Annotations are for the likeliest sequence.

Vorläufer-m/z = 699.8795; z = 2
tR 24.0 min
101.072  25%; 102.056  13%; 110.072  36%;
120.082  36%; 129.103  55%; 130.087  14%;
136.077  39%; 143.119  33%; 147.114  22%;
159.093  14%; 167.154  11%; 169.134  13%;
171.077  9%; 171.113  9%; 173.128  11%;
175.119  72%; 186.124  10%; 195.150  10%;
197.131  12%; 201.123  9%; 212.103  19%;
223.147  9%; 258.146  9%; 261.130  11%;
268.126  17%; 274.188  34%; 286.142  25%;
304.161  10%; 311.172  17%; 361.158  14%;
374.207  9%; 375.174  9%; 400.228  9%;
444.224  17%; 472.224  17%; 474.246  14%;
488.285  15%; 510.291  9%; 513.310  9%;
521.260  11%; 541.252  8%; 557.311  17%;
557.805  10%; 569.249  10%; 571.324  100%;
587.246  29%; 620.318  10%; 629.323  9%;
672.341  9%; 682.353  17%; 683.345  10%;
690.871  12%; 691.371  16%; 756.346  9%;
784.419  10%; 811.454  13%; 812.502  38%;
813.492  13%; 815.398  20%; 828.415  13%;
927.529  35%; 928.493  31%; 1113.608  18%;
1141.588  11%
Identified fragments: y1 = 175.119, y5 = 571.324, y7 = 812.502, y8 = 927.529, y9 = 1113.608, y9(2+) = 557.311, b2 = 286.142, b3 = 472.224, b4 = 587.246, b6 = 828.415, b2-H2O = 268.126, a1 = 129.103, a2 = 258.146, a3 = 444.224, precursor-H2O(2+) = 690.871, precursor-NH3(2+) = 691.371, Imm-E = 102.056, Imm-W = 159.093
Proposed peptide: K[+27.9949]EWDLKPIADR
Conf.: tentative, 60%
Close rivals: something unlisted [tentative, 40%]

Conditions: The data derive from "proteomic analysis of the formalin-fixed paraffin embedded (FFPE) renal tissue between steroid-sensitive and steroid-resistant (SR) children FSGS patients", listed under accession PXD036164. This sample is of Homo sapiens origin. Sample conditions: material: kidney biopsy, formalin-fixed paraffin-embedded; clinical group: focal segmental glomerulosclerosis (children). Cleavage enzyme: trypsin. Mass spectrometer: Q Exactive HF. Fragmentation method: HCD.